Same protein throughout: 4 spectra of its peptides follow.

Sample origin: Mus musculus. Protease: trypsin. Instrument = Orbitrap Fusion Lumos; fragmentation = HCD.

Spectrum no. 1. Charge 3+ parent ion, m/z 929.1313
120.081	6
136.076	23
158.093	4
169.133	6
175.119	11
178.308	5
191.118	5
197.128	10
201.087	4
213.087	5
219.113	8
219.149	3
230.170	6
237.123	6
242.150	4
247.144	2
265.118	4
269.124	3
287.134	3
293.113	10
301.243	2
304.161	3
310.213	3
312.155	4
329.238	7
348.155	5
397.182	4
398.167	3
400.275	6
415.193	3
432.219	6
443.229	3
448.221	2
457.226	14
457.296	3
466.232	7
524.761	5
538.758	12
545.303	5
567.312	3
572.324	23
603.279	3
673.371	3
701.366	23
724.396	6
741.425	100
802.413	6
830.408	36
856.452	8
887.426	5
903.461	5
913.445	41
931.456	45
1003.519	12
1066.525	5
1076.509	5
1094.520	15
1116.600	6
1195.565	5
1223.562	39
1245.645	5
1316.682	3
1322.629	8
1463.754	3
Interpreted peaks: 175.119 y1+ +R | 304.161 y2+ +E | 432.219 y3+ +Q | 545.303 y4+ +I | 741.425 y6+ +PV | 856.452 y7+ +D | 1003.519 y8+ +F | 1116.600 y9+ +L | 1245.645 y10+ +E | 1316.682 y11+ +A | 1463.754 y12+ +F | 329.238 b1+ +[TMT6plex]-V | 400.275 b2+ +A | 457.296 b3+ +G | 572.324 b4+ +D | 701.366 b5+ +E | 830.408 b6+ +E | 931.456 b7+ +T | 1094.520 b8+ +Y | 1223.562 b9+ +E | 1322.629 b10+ +V | 158.093 y1-NH3+ | 287.134 y2-NH3+ | 415.193 y3-NH3+ | 724.396 y6-NH3+ | 913.445 b7-H2O+ | 1076.509 b8-H2O+ | 301.243 a1+ | 673.371 a5+ | 802.413 a6+ | 903.461 a7+ | 1066.525 a8+ | 1195.565 a9+ | 169.133 int. PV-CO | 191.118 int. FA-CO | 197.128 int. PV | 201.087 int. AE | 213.087 int. DP | 219.113 int. FA | 219.149 int. VF-CO | 237.123 int. TY-CO | 242.150 int. IQ | 247.144 int. VF | 265.118 int. TY | 293.113 int. YE | 310.213 int. PVI | 312.155 int. DPV | 348.155 int. FAE | 567.312 int. PVIQE | 120.081 imm F | 136.076 imm Y | 230.170 whole tag
Putative IDs:
1. [TMT6plex]-VAGDEETYEVFAELFDPVIQER [high, 99%]

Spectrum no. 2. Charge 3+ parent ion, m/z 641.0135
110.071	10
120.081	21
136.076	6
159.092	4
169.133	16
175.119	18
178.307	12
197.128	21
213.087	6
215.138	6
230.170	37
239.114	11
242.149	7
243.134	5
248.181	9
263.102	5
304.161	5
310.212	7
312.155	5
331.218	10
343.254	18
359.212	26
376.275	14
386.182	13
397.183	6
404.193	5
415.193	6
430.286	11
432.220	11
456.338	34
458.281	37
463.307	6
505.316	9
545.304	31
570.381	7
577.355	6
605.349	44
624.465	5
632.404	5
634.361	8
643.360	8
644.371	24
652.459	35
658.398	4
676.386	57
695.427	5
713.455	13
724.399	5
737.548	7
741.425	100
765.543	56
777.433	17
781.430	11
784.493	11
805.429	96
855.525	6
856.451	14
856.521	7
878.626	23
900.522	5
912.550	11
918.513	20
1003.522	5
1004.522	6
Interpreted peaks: 175.119 y1+ +R | 304.161 y2+ +E | 432.220 y3+ +Q | 545.304 y4+ +I | 644.371 y5+ +V | 741.425 y6+ +P | 856.451 y7+ +D | 1003.522 y8+ +F | 359.212 b1+ +[TMT6plex]-E | 458.281 b2+ +V | 605.349 b3+ +F | 676.386 b4+ +A | 805.429 b5+ +E | 918.513 b6+ +L | 415.193 y3-NH3+ | 724.399 y6-NH3+ | 331.218 a1+ | 430.286 a2+ | 577.355 a3+ | 777.433 a5+ | 169.133 int. PV-CO | 197.128 int. PV | 213.087 int. DP | 215.138 int. EL-CO | 242.149 int. IQ | 243.134 int. EL | 263.102 int. FD | 310.212 int. PVI | 312.155 int. DPV | 120.081 imm F | 230.170 whole tag | 1004.522 y8+ isotope
Putative IDs:
1. [TMT6plex]-EVFAELFDPVIQER [high, 99%]

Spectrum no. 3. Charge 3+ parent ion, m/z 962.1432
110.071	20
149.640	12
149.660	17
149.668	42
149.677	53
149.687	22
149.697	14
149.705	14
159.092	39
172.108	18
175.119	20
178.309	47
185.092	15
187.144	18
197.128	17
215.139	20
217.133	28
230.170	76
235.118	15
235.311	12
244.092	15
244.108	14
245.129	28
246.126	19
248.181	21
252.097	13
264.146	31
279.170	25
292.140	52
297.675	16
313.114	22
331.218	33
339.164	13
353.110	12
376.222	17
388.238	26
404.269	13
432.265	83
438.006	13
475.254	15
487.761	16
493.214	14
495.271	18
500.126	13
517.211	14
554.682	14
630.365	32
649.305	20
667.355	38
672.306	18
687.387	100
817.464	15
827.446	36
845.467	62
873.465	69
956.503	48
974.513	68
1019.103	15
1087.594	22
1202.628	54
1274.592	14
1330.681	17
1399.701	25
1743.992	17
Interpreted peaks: 279.170 y2+ +FI | 376.222 y3+ +P | 667.355 y6+ +PGH | 331.218 b1+ +[TMT6plex]-T | 432.265 b2+ +T | 630.365 b4+ +PT | 687.387 b5+ +G | 873.465 b6+ +W | 974.513 b7+ +T | 1087.594 b8+ +L | 1202.628 b9+ +D | 1330.681 b10+ +Q | 495.271 y4-H2O+ | 956.503 b7-H2O+ | 404.269 a2+ | 845.467 a6+ | 292.140 int. PGH | 110.071 imm H | 159.092 imm W | 230.170 whole tag
Putative IDs:
1. [TMT6plex]-TTPTGWTLDQC[Carbamidomethyl]IQTGVDNPGHPFI [high, 99%]

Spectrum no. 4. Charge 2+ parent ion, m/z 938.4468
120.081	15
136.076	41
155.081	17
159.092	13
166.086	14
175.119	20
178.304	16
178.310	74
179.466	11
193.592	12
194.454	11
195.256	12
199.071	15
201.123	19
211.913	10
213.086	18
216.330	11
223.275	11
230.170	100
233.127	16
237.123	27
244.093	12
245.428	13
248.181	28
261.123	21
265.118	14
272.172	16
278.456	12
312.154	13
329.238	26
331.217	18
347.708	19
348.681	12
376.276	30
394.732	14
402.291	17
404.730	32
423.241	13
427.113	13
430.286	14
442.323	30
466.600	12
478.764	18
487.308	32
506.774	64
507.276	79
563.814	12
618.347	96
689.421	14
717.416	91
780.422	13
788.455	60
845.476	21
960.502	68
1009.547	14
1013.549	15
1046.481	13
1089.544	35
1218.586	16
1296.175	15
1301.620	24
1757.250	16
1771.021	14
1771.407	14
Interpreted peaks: 166.086 y1+ +F | 331.217 b1+ +[TMT6plex]-T | 430.286 b2+ +V | 487.308 b3+ +G | 618.347 b4+ +M | 717.416 b5+ +V | 788.455 b6+ +A | 845.476 b7+ +G | 960.502 b8+ +D | 1089.544 b9+ +E | 1218.586 b10+ +E | 1301.620 b11-H2O+ | 402.291 a2+ | 689.421 a5+ | 244.093 int. AGD | 120.081 imm F | 136.076 imm Y | 230.170 whole tag
Putative IDs:
1. [TMT6plex]-TVGMVAGDEETYEVF [high, 99%]

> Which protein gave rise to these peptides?
Creatine kinase U-type, mitochondrial (Ckmt1, P30275).

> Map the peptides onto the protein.
TTPTGWTLDQCIQTGVDNPGHPFI (80-103), TVGMVAGDEETYEVF (105-119), VAGDEETYEVFAELFDPVIQER (109-130), EVFAELFDPVIQER (117-130).

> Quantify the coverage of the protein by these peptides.
Together they cover 50 out of 418 residues (12%).